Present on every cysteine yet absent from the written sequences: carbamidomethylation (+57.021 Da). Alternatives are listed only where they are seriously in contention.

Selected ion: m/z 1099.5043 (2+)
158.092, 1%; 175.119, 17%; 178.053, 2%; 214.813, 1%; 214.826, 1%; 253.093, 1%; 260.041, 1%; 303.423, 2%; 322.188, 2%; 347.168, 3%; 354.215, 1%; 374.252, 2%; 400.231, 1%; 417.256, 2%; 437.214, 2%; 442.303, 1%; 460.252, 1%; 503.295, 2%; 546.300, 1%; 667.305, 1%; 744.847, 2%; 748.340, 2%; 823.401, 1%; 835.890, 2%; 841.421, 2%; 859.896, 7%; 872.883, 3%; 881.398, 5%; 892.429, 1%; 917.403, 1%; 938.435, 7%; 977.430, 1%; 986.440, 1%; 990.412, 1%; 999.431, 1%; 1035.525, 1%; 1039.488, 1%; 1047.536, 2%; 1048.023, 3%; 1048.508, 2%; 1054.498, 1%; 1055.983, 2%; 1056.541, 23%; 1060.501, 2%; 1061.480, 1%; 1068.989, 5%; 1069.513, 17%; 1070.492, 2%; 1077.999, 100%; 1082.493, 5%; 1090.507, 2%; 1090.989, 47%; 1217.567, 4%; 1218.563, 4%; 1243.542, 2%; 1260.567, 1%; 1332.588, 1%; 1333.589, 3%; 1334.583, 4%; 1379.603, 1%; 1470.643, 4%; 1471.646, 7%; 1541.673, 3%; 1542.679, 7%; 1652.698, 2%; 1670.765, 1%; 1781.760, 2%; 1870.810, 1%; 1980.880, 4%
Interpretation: IAHDTERDYFMSGEEAK[Carbamyl]R
How sure: 85%
Next best: none found
Modified residues: carbamylation on K17
Monoisotopic mass: 2196.9858 Da
Bonds covered: 9 of 17
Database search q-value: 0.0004
Protein match: ATP-dependent Clp protease proteolytic subunit (clpP, A0A0S4KRV9)
Location: 164-181
Organism: Candidatus Nitrospira
Neutral mass: 2196.994 Da
Residues whose order the peaks leave open: I1-H3, T5-E6, Y9-M11, S12-E14, A16-K17
Matched peaks: {"y1": 175.119, "y3": 417.256, "y4": 546.300, "y10": 1260.567, "y14^2": 881.398, "b3": 322.188, "b4": 437.214, "b6": 667.305, "b7": 823.401, "b8": 938.435, "b11": 1379.603, "b14": 1652.698, "b15": 1781.760, "y1-NH3": 158.092, "y3-NH3": 400.231, "y10-NH3": 1243.542, "y14-NH3^2": 872.883, "prec-H2O^2": 1090.507, "prec-NH3^2": 1090.989}

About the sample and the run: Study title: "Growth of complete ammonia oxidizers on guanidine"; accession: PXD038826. The analysed material came from Candidatus Nitrospira inopinata. Proteomics of the comammox bacterium Nitrospira inopinata grown on guanidine or ammonium as sole substrate. The design compares protein expression between the two substrate treatments, with replicate cultures. Proteins were subjected to digestion with trypsin. Instrument: Q Exactive HF; fragmentation: HCD.